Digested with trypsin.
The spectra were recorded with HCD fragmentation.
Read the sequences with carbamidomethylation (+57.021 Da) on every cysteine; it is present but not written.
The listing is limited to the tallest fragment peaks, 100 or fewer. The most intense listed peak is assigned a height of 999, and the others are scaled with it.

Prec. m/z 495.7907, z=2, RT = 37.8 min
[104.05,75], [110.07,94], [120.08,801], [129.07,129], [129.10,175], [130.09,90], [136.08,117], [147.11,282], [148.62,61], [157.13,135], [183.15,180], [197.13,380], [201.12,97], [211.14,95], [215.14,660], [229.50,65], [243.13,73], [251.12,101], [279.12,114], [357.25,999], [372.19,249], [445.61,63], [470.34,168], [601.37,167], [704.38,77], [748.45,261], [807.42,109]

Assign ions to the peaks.
y1 (147.11), y3 (357.25), y4 (470.34), y5 (601.37), y6 (748.45), b2 (243.13), y1-18 (129.10), y1-17 (130.09), b3-18 (372.19), a2 (215.14), IP-28 internal (183.15), IP internal (211.14), FM-28 internal (251.12), FM internal (279.12), imm M (104.05), imm F (120.08)

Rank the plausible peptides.
  EIFMIPLK	very strong, 99%